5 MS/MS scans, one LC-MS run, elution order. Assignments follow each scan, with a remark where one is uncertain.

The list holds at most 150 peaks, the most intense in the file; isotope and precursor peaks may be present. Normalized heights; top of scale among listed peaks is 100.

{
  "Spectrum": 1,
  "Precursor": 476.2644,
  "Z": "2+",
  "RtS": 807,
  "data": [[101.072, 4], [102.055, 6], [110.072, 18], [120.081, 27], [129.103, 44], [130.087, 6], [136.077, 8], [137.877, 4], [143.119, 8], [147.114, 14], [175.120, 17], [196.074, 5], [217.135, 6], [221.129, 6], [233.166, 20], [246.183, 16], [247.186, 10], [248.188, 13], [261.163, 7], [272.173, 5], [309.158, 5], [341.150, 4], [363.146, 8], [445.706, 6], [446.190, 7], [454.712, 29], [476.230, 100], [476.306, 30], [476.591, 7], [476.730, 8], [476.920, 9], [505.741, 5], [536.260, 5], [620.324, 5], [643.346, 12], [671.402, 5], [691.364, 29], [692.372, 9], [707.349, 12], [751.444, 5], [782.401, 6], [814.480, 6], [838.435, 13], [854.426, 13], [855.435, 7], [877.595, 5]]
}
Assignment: LFASDTAVK
Probability correct: 90%
Intensity explained: 32% | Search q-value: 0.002 | Order taken from the database: S4-A7
Peak annotations: 147.114 = y1, 246.183 = y2, 620.324 = y6, 691.364 = y7, 838.435 = y8, 261.163 = b2, 129.103 = y1-H2O, 130.087 = y1-NH3, 233.166 = a2, 120.081 = imm. F, 692.372 = y7 iso1

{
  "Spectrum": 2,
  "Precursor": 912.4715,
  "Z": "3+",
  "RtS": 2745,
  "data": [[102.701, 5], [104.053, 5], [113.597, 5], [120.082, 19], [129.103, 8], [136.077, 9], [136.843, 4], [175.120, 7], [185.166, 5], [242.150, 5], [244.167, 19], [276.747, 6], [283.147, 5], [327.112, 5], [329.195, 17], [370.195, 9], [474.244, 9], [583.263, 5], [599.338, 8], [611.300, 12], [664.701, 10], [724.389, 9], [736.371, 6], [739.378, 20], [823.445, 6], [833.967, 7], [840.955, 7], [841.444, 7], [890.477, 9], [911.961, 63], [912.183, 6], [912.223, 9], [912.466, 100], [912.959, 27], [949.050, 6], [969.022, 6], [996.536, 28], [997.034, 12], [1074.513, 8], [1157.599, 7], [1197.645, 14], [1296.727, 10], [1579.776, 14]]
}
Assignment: unidentified

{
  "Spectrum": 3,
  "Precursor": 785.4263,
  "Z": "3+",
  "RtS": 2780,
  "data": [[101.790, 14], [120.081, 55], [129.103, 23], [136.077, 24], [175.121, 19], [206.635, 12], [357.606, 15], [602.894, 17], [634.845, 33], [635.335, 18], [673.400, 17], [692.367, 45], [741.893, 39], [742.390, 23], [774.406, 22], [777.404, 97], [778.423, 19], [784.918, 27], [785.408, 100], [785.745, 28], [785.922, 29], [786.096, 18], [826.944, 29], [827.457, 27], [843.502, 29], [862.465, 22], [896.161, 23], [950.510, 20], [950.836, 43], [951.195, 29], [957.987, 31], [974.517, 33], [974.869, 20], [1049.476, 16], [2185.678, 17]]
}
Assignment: unknown

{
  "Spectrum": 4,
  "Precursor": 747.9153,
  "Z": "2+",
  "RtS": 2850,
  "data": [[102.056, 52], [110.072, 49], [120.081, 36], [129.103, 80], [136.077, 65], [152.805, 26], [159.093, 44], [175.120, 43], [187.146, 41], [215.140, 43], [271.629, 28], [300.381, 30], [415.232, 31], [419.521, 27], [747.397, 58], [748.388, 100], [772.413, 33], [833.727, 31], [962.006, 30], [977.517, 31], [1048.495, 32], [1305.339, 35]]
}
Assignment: no confident match

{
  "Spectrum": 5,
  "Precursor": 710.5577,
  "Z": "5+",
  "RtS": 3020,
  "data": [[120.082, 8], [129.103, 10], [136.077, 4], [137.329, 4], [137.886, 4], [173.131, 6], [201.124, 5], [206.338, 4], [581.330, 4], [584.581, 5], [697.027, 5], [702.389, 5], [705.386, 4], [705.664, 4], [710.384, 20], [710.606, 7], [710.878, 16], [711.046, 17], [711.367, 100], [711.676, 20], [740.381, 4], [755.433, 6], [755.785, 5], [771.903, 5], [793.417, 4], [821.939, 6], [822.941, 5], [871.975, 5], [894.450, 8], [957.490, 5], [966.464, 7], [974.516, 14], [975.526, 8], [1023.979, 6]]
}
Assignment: none found

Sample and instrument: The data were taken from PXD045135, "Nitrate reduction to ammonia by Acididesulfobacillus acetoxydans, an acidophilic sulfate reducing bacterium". The sample was prepared from Acididesulfobacillus acetoxydans. Conditions of this sample: strain: DSM 29876; material: cells; medium: anoxic basal medium with glycerol and yeast extract; time: mid-exponential phase; treatment: nitrate as electron acceptor (20 mM nitrate). For digestion, trypsin was used. Instrument and fragmentation method: Orbitrap Exploris 480, HCD.